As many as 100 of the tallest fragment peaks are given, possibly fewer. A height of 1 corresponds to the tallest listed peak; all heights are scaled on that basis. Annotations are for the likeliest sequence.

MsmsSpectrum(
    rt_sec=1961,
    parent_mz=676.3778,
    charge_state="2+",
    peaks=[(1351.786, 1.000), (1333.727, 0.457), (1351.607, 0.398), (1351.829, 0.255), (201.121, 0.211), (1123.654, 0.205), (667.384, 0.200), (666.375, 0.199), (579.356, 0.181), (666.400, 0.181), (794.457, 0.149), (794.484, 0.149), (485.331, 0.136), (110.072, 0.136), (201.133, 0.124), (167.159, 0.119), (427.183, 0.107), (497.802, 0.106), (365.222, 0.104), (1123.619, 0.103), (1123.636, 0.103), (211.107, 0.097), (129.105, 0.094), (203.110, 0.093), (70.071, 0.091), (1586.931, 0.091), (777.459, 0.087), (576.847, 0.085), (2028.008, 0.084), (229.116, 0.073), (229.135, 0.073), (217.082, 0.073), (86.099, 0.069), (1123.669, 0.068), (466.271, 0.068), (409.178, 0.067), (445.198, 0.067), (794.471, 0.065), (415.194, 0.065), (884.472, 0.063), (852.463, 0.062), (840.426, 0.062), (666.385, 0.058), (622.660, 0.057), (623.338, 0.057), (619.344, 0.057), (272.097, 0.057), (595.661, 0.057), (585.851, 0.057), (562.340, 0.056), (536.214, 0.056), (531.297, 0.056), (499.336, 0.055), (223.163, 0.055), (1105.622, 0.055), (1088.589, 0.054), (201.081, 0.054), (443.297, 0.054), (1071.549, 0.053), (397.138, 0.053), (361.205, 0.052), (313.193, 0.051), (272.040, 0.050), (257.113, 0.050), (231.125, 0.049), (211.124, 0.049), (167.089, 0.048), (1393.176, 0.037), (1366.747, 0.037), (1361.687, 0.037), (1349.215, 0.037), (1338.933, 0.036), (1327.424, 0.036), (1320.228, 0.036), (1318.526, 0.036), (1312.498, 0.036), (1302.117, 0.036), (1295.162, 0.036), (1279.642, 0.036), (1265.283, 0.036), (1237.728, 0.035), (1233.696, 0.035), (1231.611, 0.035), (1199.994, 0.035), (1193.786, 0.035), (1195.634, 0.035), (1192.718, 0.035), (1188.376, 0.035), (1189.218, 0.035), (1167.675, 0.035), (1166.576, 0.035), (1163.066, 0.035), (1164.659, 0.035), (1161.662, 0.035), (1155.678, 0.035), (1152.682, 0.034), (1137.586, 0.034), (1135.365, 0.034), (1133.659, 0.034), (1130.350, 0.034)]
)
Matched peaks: 466.271 (y3 +RKY), 579.356 (y4 +I), 666.400 (y5 +S), 794.484 (y6 +K), 497.802 (y8^2 +SL), 1123.654 (y9 +E), 229.116 (b2 +EV), 445.198 (b4 +ES), 585.851 (b10^2), 562.340 (y4-NH3), 777.459 (y6-NH3), 1105.622 (y9-H2O), 211.107 (b2-H2O), 427.183 (b4-H2O), 1152.682 (b10-H2O), 576.847 (b10-H2O^2), 201.121 (a2), 667.384 (p-H2O^2), 86.099 (Imm-L/I)
Ranking:
1. EVESLKSIRKY | 99%
Modified residues: none; Chemical formula: C60H102N16O19; Monoisotopic mass: 1350.7507 Da; Mass error: -7.1 ppm; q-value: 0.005; Order taken from the database: E1-V2, R9-K10

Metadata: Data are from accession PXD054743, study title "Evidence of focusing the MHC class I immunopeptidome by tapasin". Organism(s): Homo sapiens. Experimental condition: strain: LCL 721.220; material: B-lymphoblast cell line; genotype: HLA-B*44:02 with tapasin; extract: MHC class I immunoaffinity purified peptides, acid eluted; fraction: 3. Which protease was used? None; the peptides were measured undigested. What were the spectra measured on? TripleTOF 5600.